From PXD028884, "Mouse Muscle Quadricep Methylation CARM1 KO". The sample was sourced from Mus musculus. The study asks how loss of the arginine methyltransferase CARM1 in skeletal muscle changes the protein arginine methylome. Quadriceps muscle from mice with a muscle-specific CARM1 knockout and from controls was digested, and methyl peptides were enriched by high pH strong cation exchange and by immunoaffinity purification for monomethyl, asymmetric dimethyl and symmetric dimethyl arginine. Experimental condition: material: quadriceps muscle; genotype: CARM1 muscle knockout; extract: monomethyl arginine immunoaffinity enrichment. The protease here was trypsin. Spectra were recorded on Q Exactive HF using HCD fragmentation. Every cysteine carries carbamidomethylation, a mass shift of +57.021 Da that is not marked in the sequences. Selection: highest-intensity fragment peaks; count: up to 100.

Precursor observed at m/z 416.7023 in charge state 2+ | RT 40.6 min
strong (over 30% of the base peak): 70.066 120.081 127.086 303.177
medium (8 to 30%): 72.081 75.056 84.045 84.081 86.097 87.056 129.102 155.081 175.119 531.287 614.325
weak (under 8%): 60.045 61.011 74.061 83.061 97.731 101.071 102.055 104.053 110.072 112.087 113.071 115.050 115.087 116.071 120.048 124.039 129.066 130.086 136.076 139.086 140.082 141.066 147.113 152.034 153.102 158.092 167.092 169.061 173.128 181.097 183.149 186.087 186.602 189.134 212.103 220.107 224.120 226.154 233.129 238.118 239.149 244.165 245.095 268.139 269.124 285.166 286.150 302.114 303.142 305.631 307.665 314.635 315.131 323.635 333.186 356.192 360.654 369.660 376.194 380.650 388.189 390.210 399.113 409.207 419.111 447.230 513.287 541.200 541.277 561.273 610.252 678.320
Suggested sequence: GPM[+15.9949]LDQR (50%) or GPM[+15.9949]IDQR (50%)
Mass alone cannot separate the I and L versions.
Labelled peaks (best match):
imm P: 70.066
y2: 303.177
a2: 127.086
y1: 175.119
y5-64: 614.325
b2: 155.081
imm L/I: 86.097
y4: 531.287
imm Q-17: 84.045
y2-17: 286.150
imm R-17: 112.087
y1-17: 158.092
y6-64(2+): 356.192
b3-64: 238.118
y5: 678.320
y2-18: 285.166
internal PM[+15.9949]: 245.095
imm Q: 101.071
imm M: 104.053
b3: 302.114
y6(2+): 388.189